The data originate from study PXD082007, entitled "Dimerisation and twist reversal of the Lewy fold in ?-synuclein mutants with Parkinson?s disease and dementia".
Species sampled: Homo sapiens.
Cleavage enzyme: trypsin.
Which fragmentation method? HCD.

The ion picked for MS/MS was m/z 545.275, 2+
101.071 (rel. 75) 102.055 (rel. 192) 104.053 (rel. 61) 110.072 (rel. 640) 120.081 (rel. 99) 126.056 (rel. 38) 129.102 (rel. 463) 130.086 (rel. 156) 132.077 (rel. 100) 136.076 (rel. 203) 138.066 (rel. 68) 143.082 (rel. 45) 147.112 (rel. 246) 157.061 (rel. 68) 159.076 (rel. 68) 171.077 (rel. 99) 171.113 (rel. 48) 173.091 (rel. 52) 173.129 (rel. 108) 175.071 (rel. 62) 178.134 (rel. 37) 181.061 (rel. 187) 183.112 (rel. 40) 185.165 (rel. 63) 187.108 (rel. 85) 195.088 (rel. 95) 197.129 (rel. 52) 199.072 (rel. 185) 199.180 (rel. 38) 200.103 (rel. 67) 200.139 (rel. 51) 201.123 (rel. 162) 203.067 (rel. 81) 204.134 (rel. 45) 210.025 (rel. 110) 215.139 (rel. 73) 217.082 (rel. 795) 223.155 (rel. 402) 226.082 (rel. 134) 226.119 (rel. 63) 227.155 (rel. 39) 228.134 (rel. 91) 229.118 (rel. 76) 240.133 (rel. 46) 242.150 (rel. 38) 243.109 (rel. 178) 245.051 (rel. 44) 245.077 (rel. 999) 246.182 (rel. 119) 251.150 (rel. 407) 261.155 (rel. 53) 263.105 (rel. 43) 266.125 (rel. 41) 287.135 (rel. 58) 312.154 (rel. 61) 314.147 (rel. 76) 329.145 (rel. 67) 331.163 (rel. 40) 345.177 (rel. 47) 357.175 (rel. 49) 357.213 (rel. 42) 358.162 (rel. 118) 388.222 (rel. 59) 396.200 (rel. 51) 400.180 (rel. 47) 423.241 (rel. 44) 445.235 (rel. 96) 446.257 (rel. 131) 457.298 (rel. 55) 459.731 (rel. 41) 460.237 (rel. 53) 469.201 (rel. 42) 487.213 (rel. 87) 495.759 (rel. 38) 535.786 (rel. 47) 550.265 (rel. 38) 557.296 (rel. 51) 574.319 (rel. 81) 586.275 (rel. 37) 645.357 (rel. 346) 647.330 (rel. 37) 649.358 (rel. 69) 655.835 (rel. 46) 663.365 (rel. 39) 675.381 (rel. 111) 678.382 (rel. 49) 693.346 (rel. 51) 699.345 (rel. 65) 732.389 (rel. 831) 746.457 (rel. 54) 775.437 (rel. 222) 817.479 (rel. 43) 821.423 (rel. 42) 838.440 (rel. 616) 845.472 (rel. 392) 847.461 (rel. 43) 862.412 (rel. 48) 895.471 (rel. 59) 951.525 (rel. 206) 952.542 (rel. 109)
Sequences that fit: {"DELSAQAEVK": "99%"}
Modified residues: none; Formula: C45H76N12O19; Calculated monoisotopic mass: 1088.5350 Da; Bond coverage: 7 of 9; Source protein: Spectrin beta chain, non-erythrocytic 2 (SPTBN2, O15020); Position in protein: 1619-1628; Taxon: Homo sapiens; Order not shown by the fragments: D1-E2, A7-E8
Ions assigned:
ion	m/z
immonium Q	101.071
immonium E	102.055
y1-H2O	129.102
y1-NH3	130.086
y1	147.112
a2	217.082
b2	245.077
y2	246.182
int. SAQ	287.135
int. QAE	329.145
y3-H2O	357.213
b3	358.162
int. AQAE	400.180
y8(2+)	423.241
y4	446.257
y5-NH3	557.296
y5	574.319
y6	645.357
y7	732.389
y8	845.472